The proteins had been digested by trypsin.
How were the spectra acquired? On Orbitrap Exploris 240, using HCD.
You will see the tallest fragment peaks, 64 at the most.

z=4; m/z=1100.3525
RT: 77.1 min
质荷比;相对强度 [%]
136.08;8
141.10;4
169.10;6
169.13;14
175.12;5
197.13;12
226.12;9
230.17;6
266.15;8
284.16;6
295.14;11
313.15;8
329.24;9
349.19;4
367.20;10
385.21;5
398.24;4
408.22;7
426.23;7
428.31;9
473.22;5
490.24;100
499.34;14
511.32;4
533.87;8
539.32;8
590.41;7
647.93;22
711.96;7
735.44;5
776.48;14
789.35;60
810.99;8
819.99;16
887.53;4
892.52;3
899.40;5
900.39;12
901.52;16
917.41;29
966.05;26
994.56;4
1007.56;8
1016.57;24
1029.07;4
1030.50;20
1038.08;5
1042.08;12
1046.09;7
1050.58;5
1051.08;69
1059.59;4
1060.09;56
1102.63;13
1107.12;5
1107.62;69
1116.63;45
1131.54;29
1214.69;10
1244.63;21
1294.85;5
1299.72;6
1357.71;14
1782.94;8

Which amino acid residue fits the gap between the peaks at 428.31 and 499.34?
Delta = 71.03; match: alanine (A) (residue mass 71.04).

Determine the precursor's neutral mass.
4397.381 Da; that is (m/z − 1.00728) times 4.

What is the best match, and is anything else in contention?
- [TMT6plex]-VVAPLK[TMT6plex]LDQESYETSIPVSTPAGSLLLTIQPSDPMSR, probability 99%

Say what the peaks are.
490.24: y4; 1107.62: b16-18^2; 1051.08: b15-18^2; 789.35: y7; 1060.09: b15^2; 1116.63: b16^2; 917.41: y8; 1131.54: y10; 966.05: b13^2; 1016.57: b14^2; 647.93: b8^2; 1244.63: y11; 1030.50: y9; 819.99: b11^2; 901.52: b12^2; 776.48: b10^2; 499.34: b3; 1357.71: y12; 169.13: internal PV-28; 900.39: y8-17; 197.13: internal PV; 295.14: internal QPS-18; 1214.69: b18^2; 428.31: b2; 226.12: internal QP; 329.24: b1; 266.15: internal PVS-18; 313.15: internal QPS; 1007.56: b14-18^2; 533.87: b6^2; 136.08: imm Y; 539.32: internal PAGSLL; 810.99: b11-18^2; 1782.94: y17; 590.41: b7^2; 426.23: internal IQPS; 711.96: b9^2; 230.17: intact tag; 1299.72: b20-18^2; 169.10: internal AP; 284.16: internal PVS; 175.12: y1; 899.40: y8-18; 1294.85: b8; 473.22: y4-17; 385.21: internal PVST; 141.10: internal AP-28; 892.52: b12-18^2